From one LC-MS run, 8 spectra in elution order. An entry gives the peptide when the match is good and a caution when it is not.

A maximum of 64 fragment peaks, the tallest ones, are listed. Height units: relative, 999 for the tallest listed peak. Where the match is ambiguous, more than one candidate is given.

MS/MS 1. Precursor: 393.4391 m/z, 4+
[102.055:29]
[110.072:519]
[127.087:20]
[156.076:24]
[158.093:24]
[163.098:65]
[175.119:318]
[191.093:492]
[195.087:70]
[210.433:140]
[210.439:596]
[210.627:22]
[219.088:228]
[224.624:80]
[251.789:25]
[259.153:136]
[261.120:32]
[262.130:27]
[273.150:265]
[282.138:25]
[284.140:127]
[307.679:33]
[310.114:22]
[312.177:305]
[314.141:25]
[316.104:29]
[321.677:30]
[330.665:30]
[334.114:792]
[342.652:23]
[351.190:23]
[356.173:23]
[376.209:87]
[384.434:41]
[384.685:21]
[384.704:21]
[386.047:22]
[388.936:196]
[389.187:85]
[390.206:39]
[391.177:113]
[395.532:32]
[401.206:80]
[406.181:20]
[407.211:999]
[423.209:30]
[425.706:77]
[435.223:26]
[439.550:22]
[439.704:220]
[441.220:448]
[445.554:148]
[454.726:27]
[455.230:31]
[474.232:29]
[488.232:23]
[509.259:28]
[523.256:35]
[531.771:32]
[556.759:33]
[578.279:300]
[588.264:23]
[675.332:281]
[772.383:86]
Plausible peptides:
* [Acetyl]-GHDHRGPPPHEHR: 99%
Theoretical neutral mass: 1569.7298 Da | Cleavages seen: 9 of 12 | Residues whose order the peaks leave open: G1-H2, H4-G6
Ion assignments: 102.055 -> immonium E, 110.072 -> immonium H, 158.093 -> y1-NH3, 175.119 -> y1, 219.088 -> b2-H2O, 312.177 -> y2, 314.141 -> b5-H2O 2+, 334.114 -> b3-H2O, 342.652 -> b6-H2O 2+, 351.190 -> int(HRG), 388.936 -> prec-H2O 4+, 389.187 -> prec-NH3 4+, 391.177 -> b7-H2O 2+, 407.211 -> y10 3+, 423.209 -> y3-H2O, 435.223 -> y7 2+, 439.704 -> b8-H2O 2+, 441.220 -> y3, 445.554 -> y11 3+, 454.726 -> y8-H2O 2+, 455.230 -> y8-H2O 2+ isotope, 488.232 -> b9-H2O 2+, 556.759 -> b10-H2O 2+, 578.279 -> y4, 675.332 -> y5, 772.383 -> y6

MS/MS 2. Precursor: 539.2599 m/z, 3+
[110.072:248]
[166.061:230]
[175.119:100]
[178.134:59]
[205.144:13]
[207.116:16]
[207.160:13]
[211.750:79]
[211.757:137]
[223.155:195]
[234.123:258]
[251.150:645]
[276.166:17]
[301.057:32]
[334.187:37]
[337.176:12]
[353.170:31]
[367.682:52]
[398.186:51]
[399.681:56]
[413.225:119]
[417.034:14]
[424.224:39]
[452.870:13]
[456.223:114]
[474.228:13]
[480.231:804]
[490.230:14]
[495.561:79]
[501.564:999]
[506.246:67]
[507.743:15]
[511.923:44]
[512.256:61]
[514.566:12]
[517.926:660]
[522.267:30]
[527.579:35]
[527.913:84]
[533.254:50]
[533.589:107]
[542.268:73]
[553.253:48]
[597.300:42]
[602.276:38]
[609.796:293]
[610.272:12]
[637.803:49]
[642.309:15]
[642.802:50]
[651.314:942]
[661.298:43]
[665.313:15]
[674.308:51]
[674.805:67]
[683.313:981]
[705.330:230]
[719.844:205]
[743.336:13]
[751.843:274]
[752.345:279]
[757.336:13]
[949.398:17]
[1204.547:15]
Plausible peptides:
* LHM[Oxidation]LREDYEHTR: 99%
Theoretical neutral mass: 1614.7573 Da | Cleavages seen: 10 of 11 | Residues whose order the peaks leave open: E6-D7
Ion assignments: 110.072 -> immonium H, 175.119 -> y1, 207.116 -> y3 2+, 223.155 -> a2, 251.150 -> b2, 276.166 -> y2, 334.187 -> b5 2+, 353.170 -> y5 2+, 398.186 -> b3, 413.225 -> y3, 456.223 -> b7 2+, 501.564 -> y11 3+, 517.926 -> prec-CH4SO 3+, 533.254 -> prec-H2O 3+, 542.268 -> y4, 553.253 -> y8 2+, 602.276 -> b9 2+, 609.796 -> y9 2+, 651.314 -> y10-CH4SO 2+, 674.308 -> y10-H2O 2+, 674.805 -> y10-NH3 2+, 683.313 -> y10 2+, 705.330 -> y5, 719.844 -> y11-CH4SO 2+, 743.336 -> y11-NH3 2+, 751.843 -> y11 2+, 752.345 -> y11 2+ isotope, 949.398 -> y7

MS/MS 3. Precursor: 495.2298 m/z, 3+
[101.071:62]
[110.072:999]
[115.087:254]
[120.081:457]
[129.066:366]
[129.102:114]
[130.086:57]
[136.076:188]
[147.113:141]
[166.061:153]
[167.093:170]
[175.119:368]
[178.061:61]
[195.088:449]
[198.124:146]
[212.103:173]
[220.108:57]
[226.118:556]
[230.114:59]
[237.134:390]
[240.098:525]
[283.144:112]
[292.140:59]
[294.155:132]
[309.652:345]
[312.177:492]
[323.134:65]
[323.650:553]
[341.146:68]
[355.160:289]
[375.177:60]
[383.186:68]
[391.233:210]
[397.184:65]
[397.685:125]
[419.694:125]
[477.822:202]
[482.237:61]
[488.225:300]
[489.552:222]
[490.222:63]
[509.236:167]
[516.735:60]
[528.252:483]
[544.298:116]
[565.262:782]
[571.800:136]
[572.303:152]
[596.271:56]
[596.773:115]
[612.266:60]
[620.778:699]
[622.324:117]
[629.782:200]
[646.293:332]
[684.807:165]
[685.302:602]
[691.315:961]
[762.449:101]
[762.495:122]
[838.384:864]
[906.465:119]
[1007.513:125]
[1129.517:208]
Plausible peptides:
* PQEPGHFYSEHR: 99%
Theoretical neutral mass: 1482.6640 Da | Cleavages seen: 9 of 11 | Residues whose order the peaks leave open: P1-Q2, S9-E10
Ion assignments: 101.071 -> immonium Q, 110.072 -> immonium H, 120.081 -> immonium F, 136.076 -> immonium Y, 167.093 -> int(GH-CO), 175.119 -> y1, 195.088 -> int(GH), 198.124 -> a2, 226.118 -> b2, 292.140 -> int(PGH), 312.177 -> y2, 323.650 -> b6 2+, 355.160 -> b3, 397.184 -> b7 2+, 419.694 -> y6 2+, 488.225 -> y7 2+, 489.552 -> prec-NH3 3+, 509.236 -> b5, 516.735 -> y8 2+, 528.252 -> y4, 565.262 -> y9 2+, 620.778 -> y10-H2O 2+, 629.782 -> y10 2+, 646.293 -> b6, 684.807 -> y11-H2O 2+, 685.302 -> y11-NH3 2+, 691.315 -> y5, 838.384 -> y6, 1129.517 -> y9

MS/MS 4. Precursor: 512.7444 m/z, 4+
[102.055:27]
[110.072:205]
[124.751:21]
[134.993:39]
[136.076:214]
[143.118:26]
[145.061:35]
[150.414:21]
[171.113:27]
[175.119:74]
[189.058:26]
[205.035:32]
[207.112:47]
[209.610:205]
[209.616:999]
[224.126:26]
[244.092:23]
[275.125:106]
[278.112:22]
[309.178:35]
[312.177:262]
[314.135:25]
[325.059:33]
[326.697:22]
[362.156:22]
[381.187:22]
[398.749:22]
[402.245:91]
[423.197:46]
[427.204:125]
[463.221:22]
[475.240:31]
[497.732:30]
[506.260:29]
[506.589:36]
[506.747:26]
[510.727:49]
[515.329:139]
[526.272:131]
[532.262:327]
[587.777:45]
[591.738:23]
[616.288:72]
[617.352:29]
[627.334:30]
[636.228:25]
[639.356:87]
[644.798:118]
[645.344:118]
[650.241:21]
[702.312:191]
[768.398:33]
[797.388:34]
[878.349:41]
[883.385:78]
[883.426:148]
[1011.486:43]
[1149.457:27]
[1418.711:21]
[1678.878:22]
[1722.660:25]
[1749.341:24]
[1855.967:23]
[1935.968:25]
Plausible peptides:
* HHSLGLN[Deamidated]GGYQDELVDHR: 99%
Theoretical neutral mass: 2046.9508 Da | Cleavages seen: 16 of 17 | Residues whose order the peaks leave open: none
Ion assignments: 102.055 -> immonium E, 110.072 -> immonium H, 136.076 -> immonium Y, 143.118 -> int(LG-CO), 171.113 -> int(LG), 175.119 -> y1, 244.092 -> int(QD), 275.125 -> b2, 278.112 -> int(GGY), 312.177 -> y2, 362.156 -> b3, 427.204 -> y3, 475.240 -> b4, 497.732 -> y8-NH3 2+, 510.727 -> b10-NH3 2+, 526.272 -> y4, 532.262 -> b5, 587.777 -> y9 2+, 616.288 -> y10 2+, 617.352 -> a6, 627.334 -> b6-H2O, 639.356 -> y5, 644.798 -> y11 2+, 645.344 -> b6, 702.312 -> y12 2+, 768.398 -> y6, 883.426 -> y7, 1011.486 -> y8

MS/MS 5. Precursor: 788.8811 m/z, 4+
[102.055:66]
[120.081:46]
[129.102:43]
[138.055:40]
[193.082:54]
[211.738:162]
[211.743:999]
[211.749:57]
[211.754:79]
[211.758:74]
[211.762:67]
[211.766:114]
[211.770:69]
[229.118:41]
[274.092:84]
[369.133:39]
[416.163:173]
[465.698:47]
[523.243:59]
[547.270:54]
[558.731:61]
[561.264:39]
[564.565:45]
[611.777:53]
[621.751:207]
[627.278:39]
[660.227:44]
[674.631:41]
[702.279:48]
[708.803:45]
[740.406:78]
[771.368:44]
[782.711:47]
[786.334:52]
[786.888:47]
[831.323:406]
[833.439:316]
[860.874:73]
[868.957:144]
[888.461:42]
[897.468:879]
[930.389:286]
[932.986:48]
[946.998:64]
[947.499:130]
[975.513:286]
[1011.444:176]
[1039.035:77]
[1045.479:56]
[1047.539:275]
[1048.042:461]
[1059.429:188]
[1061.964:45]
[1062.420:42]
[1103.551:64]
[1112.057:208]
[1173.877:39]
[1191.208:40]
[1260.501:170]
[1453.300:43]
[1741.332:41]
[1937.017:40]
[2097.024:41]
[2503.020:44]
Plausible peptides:
* RSGGDGGDEVEGSGVGAGEGETVQHFPLARPK: 90%
Theoretical neutral mass: 3151.4919 Da | Cleavages seen: 11 of 31 | Residues whose order the peaks leave open: R1-D8, G18-E19, G20-K32
Ion assignments: 102.055 -> immonium E, 120.081 -> immonium F, 129.102 -> y1-H2O, 229.118 -> int(EV), 416.163 -> b9 2+, 465.698 -> b10 2+, 558.731 -> b12 2+, 621.751 -> b14-H2O 2+, 702.279 -> b8, 708.803 -> b16 2+, 740.406 -> y13 2+, 831.323 -> b9, 833.439 -> y15 2+, 868.957 -> y16 2+, 888.461 -> y17-H2O 2+, 897.468 -> y17 2+, 930.389 -> b10, 946.998 -> y18 2+, 947.499 -> y18 2+ isotope, 975.513 -> y19 2+, 1039.035 -> y21-NH3 2+, 1047.539 -> y21 2+, 1048.042 -> y21 2+ isotope, 1059.429 -> b11, 1103.551 -> y22-NH3 2+, 1112.057 -> y22 2+, 1260.501 -> b14

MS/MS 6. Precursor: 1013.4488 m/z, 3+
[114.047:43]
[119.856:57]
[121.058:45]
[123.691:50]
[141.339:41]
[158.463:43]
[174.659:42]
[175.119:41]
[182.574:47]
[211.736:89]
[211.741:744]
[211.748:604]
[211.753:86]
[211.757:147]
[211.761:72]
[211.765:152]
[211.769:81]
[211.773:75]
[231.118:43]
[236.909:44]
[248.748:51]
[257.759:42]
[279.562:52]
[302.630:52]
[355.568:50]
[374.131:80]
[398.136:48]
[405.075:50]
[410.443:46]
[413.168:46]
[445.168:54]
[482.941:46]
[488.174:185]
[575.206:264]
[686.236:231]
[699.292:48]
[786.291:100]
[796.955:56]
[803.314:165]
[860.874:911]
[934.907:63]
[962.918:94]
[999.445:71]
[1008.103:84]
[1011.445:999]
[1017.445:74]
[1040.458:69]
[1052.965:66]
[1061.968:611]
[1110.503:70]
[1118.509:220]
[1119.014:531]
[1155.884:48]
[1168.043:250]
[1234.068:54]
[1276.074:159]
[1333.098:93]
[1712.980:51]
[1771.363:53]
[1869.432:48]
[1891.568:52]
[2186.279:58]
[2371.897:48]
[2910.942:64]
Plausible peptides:
* [Carbamyl]-SNENSEVITPGFPPNHDQGEQYEHNR: 90%
Theoretical neutral mass: 3037.3187 Da | Cleavages seen: 10 of 25 | Residues whose order the peaks leave open: S1-E3, G11-F12, P13-N25
Ion assignments: 175.119 -> y1, 374.131 -> b3, 445.168 -> int(NENS), 488.174 -> b4, 575.206 -> b5, 686.236 -> b6-H2O, 786.291 -> b7-NH3, 803.314 -> b7, 860.874 -> y14 2+, 962.918 -> y16 2+, 999.445 -> b9-H2O, 1011.445 -> y17 2+, 1017.445 -> b9, 1052.965 -> y18-H2O 2+, 1061.968 -> y18 2+, 1118.509 -> y19 2+, 1119.014 -> y19 2+ isotope, 1168.043 -> y20 2+, 1276.074 -> y22 2+, 1333.098 -> y23 2+

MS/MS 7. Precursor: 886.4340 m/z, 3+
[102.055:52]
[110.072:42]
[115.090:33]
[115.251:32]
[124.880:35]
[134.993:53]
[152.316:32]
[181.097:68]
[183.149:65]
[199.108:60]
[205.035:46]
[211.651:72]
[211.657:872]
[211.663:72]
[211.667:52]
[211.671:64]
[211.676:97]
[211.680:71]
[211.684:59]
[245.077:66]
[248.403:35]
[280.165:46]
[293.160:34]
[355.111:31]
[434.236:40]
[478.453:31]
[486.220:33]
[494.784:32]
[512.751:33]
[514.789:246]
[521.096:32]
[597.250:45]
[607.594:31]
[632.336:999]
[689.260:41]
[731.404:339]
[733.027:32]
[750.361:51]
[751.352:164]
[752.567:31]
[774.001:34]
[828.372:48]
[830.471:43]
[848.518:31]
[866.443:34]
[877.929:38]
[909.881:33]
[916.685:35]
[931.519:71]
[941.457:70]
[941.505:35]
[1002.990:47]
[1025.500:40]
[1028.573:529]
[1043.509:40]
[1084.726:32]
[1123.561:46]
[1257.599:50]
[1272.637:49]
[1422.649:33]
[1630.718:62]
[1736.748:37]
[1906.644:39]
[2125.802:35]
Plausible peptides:
* QN[Deamidated]AAEVVDLTVDEDEPTVVPTTSAR: 80%
* Q[Deamidated]NAAEVVDLTVDEDEPTVVPTTSAR: 10%
Ion assignments for the leading candidate: 102.055 -> immonium E, 181.097 -> int(PT-H2O), 199.108 -> int(PT), 245.077 -> int(DE), 434.236 -> y4, 514.789 -> y10 2+, 597.250 -> b6-NH3, 632.336 -> y6, 731.404 -> y7, 828.372 -> b8, 830.471 -> y8, 931.519 -> y9, 941.457 -> b9, 1028.573 -> y10, 1123.561 -> b11-H2O, 1272.637 -> y12

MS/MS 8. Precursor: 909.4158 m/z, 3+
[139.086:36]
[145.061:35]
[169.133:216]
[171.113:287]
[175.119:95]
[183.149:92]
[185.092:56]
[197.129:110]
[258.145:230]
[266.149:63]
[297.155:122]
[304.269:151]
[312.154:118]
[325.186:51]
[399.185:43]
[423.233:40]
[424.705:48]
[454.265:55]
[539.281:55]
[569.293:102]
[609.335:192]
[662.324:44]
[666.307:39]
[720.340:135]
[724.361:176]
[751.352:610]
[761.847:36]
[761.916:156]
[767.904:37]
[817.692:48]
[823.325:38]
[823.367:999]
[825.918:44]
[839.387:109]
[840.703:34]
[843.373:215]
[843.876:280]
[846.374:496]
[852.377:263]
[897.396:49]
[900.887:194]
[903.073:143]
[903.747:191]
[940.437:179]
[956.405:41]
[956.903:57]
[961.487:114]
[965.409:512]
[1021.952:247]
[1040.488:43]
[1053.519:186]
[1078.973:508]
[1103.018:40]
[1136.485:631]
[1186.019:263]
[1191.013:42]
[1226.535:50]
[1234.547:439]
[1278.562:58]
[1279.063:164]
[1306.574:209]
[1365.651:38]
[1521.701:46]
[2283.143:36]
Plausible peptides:
* LGSPVDNLEDMDRDDLTDDSVFTR via the M+1 peak: 90%
Theoretical neutral mass: 2724.2185 Da | Cleavages seen: 18 of 23 | Residues whose order the peaks leave open: M11-D12, R13-D15, S20-V21, F22-T23
Ion assignments: 145.061 -> int(GS), 169.133 -> int(PV-CO), 171.113 -> b2, 175.119 -> y1, 185.092 -> int(SP), 197.129 -> int(PV), 258.145 -> b3, 312.154 -> int(PVD), 399.185 -> int(SPVD), 423.233 -> y3, 454.265 -> b5, 539.281 -> int(PVDNL), 569.293 -> b6, 609.335 -> y5, 666.307 -> b7-NH3, 720.340 -> y12 2+, 724.361 -> y6, 823.367 -> y21 3+, 839.387 -> y7, 843.373 -> y14 2+, 843.876 -> y14 2+ isotope, 852.377 -> y22 3+, 900.887 -> y15 2+, 903.073 -> prec-H2O 3+, 940.437 -> y8, 956.405 -> y16-H2O 2+, 956.903 -> y16-NH3 2+, 965.409 -> y16 2+, 1021.952 -> y17 2+, 1040.488 -> b10, 1053.519 -> y9, 1078.973 -> y18 2+, 1136.485 -> y19 2+, 1186.019 -> y20 2+, 1234.547 -> y21 2+, 1306.574 -> y23 2+

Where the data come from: The sample comes from Homo sapiens. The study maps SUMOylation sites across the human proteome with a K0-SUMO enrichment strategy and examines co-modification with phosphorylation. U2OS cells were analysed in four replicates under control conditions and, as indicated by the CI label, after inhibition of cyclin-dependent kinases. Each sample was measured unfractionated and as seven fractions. Recorded for this sample: strain: U2OS; material: cells; extract: SUMO-modified peptides enriched; method: Q Exactive HF, fractionated; fraction: fraction 2. The protein sample was treated with trypsin for digestion. Precursor fragmentation: HCD.